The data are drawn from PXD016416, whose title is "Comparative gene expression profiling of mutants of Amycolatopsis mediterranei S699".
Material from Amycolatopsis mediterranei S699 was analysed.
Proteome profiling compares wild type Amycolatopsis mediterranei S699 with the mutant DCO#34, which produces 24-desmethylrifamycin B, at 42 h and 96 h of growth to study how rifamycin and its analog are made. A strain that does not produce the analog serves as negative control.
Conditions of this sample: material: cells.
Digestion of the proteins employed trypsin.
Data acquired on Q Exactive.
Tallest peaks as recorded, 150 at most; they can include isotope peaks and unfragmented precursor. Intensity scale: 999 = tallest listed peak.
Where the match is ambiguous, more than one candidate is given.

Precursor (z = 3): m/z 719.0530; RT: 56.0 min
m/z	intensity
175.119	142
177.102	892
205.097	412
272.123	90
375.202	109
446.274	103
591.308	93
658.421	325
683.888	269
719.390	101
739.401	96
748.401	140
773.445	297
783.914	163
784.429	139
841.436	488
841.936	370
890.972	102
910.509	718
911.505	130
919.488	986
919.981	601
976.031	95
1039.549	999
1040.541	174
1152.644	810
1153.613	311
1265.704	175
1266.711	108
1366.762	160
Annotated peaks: y1 at 175.12, y6 at 658.42, y7 at 773.45, y8 at 910.51, y9 at 1039.55, y10 at 1152.64, y11 at 1265.70, y12 at 1366.76, y12²⁺ at 683.89, y13²⁺ at 748.40, y14²⁺ at 783.91, y15²⁺ at 841.44, y16²⁺ at 890.97, y17²⁺ at 919.49, y18²⁺ at 976.03, b2 at 205.10, b4 at 375.20, y13-H2O²⁺ at 739.40, a2 at 177.10, internal-GVD at 272.12, y15²⁺ isotope at 841.94, y8 isotope at 911.51, y11 isotope at 1266.71
Leading candidate: GFIGVDAETLIEHDSLGLLR
Assignment confidence: 99%
Alternatives: -
Modified residues: none | Molecular formula: C96H155N25O31 | Calculated mass: 2154.1321 Da | Intensity explained: 84% | Protein's organism: Amycolatopsis mediterranei | Residues whose order the peaks leave open: G1-F2, S15-L19